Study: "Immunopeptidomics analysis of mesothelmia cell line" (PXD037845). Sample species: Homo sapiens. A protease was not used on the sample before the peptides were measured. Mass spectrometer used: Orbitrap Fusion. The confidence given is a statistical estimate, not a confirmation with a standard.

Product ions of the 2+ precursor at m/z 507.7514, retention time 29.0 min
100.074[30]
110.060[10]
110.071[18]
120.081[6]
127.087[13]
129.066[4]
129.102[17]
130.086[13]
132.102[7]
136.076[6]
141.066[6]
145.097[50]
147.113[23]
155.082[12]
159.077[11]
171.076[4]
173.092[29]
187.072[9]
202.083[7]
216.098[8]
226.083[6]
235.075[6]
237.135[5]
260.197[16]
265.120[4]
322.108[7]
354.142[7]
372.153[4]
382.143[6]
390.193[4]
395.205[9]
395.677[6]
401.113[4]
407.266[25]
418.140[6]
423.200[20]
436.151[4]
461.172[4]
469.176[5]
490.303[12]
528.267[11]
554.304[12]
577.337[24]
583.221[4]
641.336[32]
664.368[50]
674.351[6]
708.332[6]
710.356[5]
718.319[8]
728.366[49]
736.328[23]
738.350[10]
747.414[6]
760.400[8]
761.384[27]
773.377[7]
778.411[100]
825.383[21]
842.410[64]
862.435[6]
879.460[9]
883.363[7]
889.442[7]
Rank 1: ATNSSM[+15.9949]FLK
Conf.: confident
Molecular formula: C43H71N11O15S
Monoisotopic mass: 1013.4852 Da
Intensity explained: 63%
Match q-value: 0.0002
Source protein: Conserved oligomeric Golgi complex subunit 5 (COG5, Q9UP83)
Location: 398-406
Species: Homo sapiens
Observed mass: 1013.488 Da
Residues the ladder does not order: A1-T2
Peaks accounted for:
147.113,y1
260.197,y2
407.266,y3
554.304,y4
641.336,y5
728.366,y6
842.410,y7
173.092,b2
129.102,y1-H2O
130.086,y1-NH3
490.303,y4-CH4SO
577.337,y5-CH4SO
664.368,y6-CH4SO
710.356,y6-H2O
778.411,y7-CH4SO
825.383,y7-NH3
879.460,y8-CH4SO
155.082,b2-H2O
145.097,a2
322.108,int(SSM[+15.9949])
382.143,int(SM[+15.9949]F)
436.151,int(NSSM[+15.9949])
469.176,int(SSM[+15.9949]F)
120.081,immonium F